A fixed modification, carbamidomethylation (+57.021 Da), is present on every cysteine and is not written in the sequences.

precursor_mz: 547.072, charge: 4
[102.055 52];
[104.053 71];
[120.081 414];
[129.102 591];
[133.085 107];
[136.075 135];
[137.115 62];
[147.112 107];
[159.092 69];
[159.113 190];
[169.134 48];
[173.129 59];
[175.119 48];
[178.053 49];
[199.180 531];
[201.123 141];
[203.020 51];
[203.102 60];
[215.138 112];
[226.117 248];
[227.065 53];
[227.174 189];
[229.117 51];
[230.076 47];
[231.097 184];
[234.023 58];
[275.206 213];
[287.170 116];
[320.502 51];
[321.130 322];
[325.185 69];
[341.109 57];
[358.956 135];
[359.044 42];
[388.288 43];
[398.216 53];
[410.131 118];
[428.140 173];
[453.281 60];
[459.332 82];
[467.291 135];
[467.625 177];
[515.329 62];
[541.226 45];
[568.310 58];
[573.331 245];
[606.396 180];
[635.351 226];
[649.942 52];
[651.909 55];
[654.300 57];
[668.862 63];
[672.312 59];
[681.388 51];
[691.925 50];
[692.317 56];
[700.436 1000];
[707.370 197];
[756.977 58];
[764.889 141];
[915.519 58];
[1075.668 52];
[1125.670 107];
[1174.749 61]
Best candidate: ILEDNSIPQVKDIIFAIKK selected as M+1 (90%)
Modified residues: none; Molecular formula: C101H170N24O29; Monoisotopic mass: 2183.2566 Da; Backbone bonds with an ion: 11 of 18; From protein: Pyruvate dehydrogenase E1 component subunit beta, mitochondrial (PDHB, P11177); Residues: 337-355; Neutral mass: 2184.259 Da (M+1 peak)
Marked peaks: y1 at 147.11, y2 at 275.21, y3 at 388.29, y4 at 459.33, y5 at 606.40, y9 at 1075.67, y10 at 1174.75, y11^2+ at 651.91, y12^2+ at 700.44, y12^3+ at 467.29, y13^2+ at 756.98, b2 at 227.17, b6 at 672.31, y1-18 at 129.10, y12-17^2+ at 691.93, b6-18 at 654.30, a2 at 199.18, internal PQV at 325.19, internal PQVK at 453.28, internal PQVKD at 568.31, internal PQVKDI at 681.39, Imm-E at 102.06, Imm-F at 120.08, y12^3+ 13C at 467.63

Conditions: Taxonomy: Homo sapiens. Conditions of this sample: material: UPS1 protein standard spike-in; dose: 100 fmol UPS1; method: Q Exactive shotgun LC-MS/MS. Digestion: trypsin. MS2 fragmentation method: HCD.